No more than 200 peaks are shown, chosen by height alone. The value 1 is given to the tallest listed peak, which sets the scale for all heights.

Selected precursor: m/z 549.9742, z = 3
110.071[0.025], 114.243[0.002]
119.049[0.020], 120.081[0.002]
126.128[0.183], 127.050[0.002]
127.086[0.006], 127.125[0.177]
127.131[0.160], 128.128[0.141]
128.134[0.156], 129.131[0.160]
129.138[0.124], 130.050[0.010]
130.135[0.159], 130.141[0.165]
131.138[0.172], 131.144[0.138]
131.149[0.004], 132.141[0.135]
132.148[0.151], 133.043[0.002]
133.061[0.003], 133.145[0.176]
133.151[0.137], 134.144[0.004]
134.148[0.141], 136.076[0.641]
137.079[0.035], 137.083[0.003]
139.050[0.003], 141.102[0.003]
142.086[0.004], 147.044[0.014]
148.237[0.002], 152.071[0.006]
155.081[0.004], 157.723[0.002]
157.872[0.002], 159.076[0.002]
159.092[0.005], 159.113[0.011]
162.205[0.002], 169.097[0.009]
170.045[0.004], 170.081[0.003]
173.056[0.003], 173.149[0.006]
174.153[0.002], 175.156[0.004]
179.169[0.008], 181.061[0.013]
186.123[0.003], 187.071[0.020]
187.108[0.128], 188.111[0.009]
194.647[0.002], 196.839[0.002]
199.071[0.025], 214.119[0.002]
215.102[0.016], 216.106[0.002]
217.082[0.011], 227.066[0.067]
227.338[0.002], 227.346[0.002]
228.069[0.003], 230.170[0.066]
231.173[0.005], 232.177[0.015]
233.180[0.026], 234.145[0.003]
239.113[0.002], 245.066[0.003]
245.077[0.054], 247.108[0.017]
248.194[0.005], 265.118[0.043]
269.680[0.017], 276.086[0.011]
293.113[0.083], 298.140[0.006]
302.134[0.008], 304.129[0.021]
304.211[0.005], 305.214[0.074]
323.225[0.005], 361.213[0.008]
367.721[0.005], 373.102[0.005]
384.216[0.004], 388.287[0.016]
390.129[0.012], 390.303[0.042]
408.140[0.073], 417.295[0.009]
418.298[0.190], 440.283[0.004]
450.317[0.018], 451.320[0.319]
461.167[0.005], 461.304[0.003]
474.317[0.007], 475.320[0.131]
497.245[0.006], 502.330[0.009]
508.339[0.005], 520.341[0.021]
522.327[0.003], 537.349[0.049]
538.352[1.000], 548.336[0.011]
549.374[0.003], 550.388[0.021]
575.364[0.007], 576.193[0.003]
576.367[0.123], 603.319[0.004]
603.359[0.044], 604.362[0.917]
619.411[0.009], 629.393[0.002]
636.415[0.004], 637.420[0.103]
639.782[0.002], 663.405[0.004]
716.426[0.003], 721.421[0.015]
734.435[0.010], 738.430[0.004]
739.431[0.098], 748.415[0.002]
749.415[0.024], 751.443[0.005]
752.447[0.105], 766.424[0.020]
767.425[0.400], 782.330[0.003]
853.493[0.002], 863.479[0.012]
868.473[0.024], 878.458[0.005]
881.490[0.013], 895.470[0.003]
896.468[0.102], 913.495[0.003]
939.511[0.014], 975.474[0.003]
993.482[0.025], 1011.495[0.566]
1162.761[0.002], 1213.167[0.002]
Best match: (+304.21)-LGEYEDVSK(+304.21)
ID confidence: confident, 99%
Modifications: a TMTpro tag on the N-terminus and a TMTpro tag on K9; Molecular formula: C61[13C]14H120N12[15N]4O24; Calculated mass: 1646.9012 Da; Error: -0.3 ppm; Intensity explained: 92%; Neutral mass: 1646.901 Da; Order taken from the database: none
Peak assignments: 126.128 tag reporter, 127.125 tag reporter, 127.131 tag reporter, 128.128 tag reporter, 128.134 tag reporter, 129.131 tag reporter, 129.138 tag reporter, 130.135 tag reporter, 130.141 tag reporter, 131.138 tag reporter, 131.144 tag reporter, 131.149 tag reporter, 132.141 tag reporter, 132.148 tag reporter, 133.145 tag reporter, 133.151 tag reporter, 134.144 tag reporter, 134.148 tag reporter, 136.076 immonium Y, 137.079 immonium Y isotope, 159.076 int GE-28, 159.113 int VS-28, 169.097 int VS-18, 187.071 int GE, 187.108 int VS, 188.111 int VS isotope, 215.102 int DV, 216.106 int DV isotope, 217.082 int ED-28, 227.066 int ED-18, 228.069 int ED-18 isotope, 245.077 int ED, 265.118 int EY-28, 269.680 y_2^2, 293.113 int EY, 302.134 int DVS, 305.214 whole tag, 367.721 y_4-18^2, 390.129 int YED-18, 390.303 a_1, 408.140 int YED, 418.298 b_1, 451.320 y_1, 475.320 b_2, 520.341 y_2-18, 538.352 y_2, 576.367 a_3, 604.362 b_3, 619.411 y_3-18, 637.420 y_3, 734.435 y_4-18, 739.431 a_4, 749.415 b_4-18, 752.447 y_4, 767.425 b_4, 863.479 y_5-18, 868.473 a_5, 878.458 b_5-18, 881.490 y_5, 896.468 b_5, 993.482 b_6-18, 1011.495 b_6

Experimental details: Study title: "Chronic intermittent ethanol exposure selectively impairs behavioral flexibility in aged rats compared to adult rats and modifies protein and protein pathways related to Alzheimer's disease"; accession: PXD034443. organism=Rattus norvegicus. Conditions of this sample: material: hippocampus; time: young adult (8 weeks old at start); tmt mix: ethanol gavage and water gavage rats; fraction: 20. The peptides come from proteins digested with trypsin. Instrument | Q Exactive HF.